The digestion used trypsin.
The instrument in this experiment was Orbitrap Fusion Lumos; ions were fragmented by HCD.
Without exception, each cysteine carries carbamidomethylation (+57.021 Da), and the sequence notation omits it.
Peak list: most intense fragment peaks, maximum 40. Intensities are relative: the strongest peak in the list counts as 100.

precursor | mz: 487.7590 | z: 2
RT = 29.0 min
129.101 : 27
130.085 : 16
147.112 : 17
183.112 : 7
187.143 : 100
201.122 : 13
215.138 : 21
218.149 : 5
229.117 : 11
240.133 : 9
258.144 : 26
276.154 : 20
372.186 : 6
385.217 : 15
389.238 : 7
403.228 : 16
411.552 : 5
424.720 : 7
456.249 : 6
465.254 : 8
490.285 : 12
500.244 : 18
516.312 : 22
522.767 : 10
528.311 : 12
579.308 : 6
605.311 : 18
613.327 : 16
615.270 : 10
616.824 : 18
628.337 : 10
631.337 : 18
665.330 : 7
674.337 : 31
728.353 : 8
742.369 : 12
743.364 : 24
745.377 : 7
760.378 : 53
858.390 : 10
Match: TLEDLGQAK [near certain, 99%]
Modified residues: none
Molecular formula: C41H71N11O16
Precursor error: -4.7 ppm
Intensity explained: 55%
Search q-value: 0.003
Order taken from the database: T1-L2, G6-Q7
Identified fragments: y1 147.11, y2 218.15, y4 403.23, y5 516.31, y6 631.34, y7 760.38, b2 215.14, y1-H2O 129.10, y1-NH3 130.09, y2-NH3 201.12, y4-H2O 385.22, y6-H2O 613.33, y7-H2O 742.37, a2 187.14, DL internal 229.12